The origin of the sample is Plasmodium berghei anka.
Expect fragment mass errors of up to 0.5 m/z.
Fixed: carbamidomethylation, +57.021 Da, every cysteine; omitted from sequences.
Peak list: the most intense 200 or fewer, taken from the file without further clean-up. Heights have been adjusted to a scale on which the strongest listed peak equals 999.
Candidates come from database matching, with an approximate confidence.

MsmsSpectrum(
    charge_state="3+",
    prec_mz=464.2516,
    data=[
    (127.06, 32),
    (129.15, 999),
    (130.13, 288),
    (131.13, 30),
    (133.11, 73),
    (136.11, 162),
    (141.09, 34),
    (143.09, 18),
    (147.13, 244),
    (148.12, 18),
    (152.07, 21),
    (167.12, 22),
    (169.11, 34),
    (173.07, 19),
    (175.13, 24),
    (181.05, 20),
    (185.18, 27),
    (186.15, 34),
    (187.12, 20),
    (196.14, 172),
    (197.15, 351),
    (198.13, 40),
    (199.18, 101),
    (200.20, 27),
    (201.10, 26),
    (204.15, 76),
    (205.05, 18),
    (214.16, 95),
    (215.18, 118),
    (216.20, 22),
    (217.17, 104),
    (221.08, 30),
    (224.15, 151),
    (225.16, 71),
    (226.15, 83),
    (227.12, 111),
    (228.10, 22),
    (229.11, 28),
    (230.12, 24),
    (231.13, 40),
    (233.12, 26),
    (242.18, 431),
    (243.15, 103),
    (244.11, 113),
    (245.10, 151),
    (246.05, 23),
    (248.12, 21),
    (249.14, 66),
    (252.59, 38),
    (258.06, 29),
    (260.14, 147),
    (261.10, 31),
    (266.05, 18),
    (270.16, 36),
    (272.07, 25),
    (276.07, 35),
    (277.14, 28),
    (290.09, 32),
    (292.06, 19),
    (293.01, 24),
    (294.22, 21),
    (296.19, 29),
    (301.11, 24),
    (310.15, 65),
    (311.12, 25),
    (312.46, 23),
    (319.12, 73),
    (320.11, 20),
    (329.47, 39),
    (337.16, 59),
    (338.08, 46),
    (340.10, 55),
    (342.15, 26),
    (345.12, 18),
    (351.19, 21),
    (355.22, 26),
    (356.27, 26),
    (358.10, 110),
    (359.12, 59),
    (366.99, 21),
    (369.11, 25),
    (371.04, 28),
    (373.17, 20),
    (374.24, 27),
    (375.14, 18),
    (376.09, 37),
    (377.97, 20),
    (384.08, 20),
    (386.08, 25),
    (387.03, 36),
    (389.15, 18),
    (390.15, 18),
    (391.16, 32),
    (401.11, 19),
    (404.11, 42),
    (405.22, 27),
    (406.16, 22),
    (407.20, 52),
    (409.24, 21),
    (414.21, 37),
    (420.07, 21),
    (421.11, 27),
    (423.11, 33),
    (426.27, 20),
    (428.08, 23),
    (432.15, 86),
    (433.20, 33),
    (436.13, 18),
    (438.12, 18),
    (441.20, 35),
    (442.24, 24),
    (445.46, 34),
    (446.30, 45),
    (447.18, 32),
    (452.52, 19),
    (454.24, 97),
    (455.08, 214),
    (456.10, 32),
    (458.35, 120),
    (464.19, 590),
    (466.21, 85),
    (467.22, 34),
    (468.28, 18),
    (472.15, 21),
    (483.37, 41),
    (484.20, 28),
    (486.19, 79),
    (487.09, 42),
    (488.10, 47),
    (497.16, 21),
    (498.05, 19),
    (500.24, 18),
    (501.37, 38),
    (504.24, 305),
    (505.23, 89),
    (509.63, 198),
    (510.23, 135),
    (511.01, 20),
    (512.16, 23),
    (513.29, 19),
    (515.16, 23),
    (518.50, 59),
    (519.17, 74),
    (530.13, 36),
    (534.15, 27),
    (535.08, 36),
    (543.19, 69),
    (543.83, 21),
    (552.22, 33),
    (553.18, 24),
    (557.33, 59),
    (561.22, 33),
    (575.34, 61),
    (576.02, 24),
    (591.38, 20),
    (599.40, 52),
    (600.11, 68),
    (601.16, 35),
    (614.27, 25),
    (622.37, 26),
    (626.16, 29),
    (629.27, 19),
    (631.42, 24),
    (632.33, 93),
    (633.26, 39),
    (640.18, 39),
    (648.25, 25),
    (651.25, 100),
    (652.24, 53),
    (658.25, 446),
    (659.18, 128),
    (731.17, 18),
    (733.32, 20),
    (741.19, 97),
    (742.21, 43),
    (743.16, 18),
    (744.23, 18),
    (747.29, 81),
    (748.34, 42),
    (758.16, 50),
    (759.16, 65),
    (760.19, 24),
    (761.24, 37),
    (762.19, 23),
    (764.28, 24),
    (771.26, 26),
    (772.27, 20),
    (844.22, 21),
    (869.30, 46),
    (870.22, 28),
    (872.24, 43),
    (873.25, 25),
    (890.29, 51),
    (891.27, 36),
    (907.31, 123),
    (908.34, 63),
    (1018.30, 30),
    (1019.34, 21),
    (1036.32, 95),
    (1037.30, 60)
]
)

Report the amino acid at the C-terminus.
K (lysine).

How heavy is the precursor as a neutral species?
Take the m/z, subtract 1.00728, multiply what remains by 3, and you get 1389.733 Da.

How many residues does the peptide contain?
The peptide is 11 residues long.

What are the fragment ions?
y1-H2O 129.15; y1 147.13; a2 214.16; b2-H2O 224.15; b2 or y2-H2O 242.18; y2 260.14; b3 355.22; y3 407.20; y7^2 454.24; prec-H2O^3 458.35; y4 504.24; y4 iso1 505.23; y5 632.33; y5 iso1 633.26; b6-H2O 741.19; b6-H2O iso1 742.21; y6 747.29; y6 iso1 748.34; y7 907.31; y7 iso1 908.34; y8 1036.32; y8 iso1 1037.30

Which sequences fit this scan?
QLIECDKPFLK, probability 0.99